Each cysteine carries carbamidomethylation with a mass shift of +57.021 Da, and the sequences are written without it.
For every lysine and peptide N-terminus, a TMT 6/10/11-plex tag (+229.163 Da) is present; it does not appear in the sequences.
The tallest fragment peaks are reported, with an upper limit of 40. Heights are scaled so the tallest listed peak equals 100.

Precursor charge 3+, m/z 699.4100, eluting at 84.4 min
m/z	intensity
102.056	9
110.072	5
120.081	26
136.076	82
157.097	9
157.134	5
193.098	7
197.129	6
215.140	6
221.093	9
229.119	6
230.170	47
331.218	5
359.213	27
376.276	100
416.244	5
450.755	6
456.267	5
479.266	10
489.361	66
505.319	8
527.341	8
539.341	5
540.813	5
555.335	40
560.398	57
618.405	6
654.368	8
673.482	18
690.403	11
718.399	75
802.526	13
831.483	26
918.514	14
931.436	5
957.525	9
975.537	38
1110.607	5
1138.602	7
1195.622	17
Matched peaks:
m/z 376.276: y1
m/z 136.076: Y immonium
m/z 718.399: b4
m/z 489.361: y2
m/z 560.398: y3
m/z 230.170: whole tag
m/z 555.335: b3
m/z 975.537: b7
m/z 359.213: b1
m/z 831.483: b5
m/z 673.482: y4
m/z 1195.622: b9
m/z 918.514: b6
m/z 802.526: y5
m/z 690.403: a4
m/z 957.525: b7-H2O
m/z 157.097: int. GV
m/z 102.056: E immonium
m/z 221.093: int. GY
m/z 527.341: a3
m/z 193.098: int. GY-CO
m/z 1138.602: b8
m/z 197.129: int. PV
m/z 229.119: int. VE
m/z 1110.607: a8
m/z 331.218: a1
m/z 456.267: b2
Candidate: EPVYLSGYGVELAIK (confidence 0.99)
Chemical formula: C93[13C]8H160N18[15N]2O27; Precursor error: +5.3 ppm; Share of listed intensity explained: 88%; Measured neutral mass: 2095.208 Da

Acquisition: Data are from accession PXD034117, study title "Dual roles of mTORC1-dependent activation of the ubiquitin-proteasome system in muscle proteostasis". Taxonomy: Mus musculus. Recorded for this sample: material: skeletal muscle. The peptides come from proteins digested with trypsin. Mass spectrometer used: Q Exactive HF.